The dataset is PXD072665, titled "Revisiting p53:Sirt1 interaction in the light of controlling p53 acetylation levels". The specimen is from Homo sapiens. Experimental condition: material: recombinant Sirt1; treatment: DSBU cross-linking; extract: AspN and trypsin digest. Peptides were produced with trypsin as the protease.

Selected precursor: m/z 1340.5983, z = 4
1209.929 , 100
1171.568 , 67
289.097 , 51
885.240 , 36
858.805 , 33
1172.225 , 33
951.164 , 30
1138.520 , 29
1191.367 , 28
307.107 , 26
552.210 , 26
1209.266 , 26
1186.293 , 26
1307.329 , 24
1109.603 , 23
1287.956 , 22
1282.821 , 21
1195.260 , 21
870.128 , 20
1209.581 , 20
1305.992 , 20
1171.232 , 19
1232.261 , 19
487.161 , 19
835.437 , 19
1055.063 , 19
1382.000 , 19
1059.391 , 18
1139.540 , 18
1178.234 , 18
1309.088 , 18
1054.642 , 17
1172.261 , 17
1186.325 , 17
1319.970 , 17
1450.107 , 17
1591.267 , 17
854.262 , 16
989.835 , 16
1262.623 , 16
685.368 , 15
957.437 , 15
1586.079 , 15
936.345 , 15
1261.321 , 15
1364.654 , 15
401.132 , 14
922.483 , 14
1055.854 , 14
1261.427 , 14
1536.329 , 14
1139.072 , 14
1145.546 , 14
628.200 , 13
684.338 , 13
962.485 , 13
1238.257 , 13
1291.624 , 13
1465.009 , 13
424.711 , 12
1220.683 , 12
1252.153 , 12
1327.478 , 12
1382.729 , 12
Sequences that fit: unidentified